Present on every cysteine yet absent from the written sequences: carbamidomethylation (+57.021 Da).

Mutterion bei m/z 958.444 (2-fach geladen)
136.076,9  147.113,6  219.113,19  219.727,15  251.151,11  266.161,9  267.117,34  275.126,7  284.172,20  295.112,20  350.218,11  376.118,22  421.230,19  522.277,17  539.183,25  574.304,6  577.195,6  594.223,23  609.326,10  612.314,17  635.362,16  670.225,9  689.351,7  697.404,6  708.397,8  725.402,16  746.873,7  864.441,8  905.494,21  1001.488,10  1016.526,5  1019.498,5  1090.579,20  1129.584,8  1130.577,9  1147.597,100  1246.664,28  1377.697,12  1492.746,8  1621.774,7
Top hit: YMEDMVGGQGNVLTHHK
Confidence in the match: 99%
Elemental formula: C81H126N24O26S2; Theoretical neutral mass: 1914.8717 Da; Matched intensity: 73%; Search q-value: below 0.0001; Protein match: Proline dehydrogenase 1, mitochondrial (slgA, Q04499); Location: 331-347; Order not fixed by the main ion series: Y1-M2, G8-Q9, G10-V12
Peak assignments:
  147.113 y(1)
  284.172 y(2)
  421.230 y(3)
  522.277 y(4)
  635.362 y(5)
  905.494 y(8)
  1090.579 y(10)
  1147.597 y(11)
  574.304 y(11)++
  1246.664 y(12)
  1377.697 y(13)
  689.351 y(13)++
  1492.746 y(14)
  746.873 y(14)++
  1621.774 y(15)
  295.112 b(2)
  539.183 b(4)
  670.225 b(5)
  266.161 y(2)-H2O
  1016.526 y(9)-NH3
  1129.584 y(11)-H2O
  1130.577 y(11)-NH3
  267.117 a(2)
  275.126 int HH
  376.118 int MED
  136.076 Imm-Y

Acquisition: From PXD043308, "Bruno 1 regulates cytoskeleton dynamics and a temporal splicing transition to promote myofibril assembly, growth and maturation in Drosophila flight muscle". The sample derives from Drosophila melanogaster. Experimental condition: material: flight muscle. Digestion enzyme: trypsin. Spectra from Q Exactive HF, fragmentation method HCD.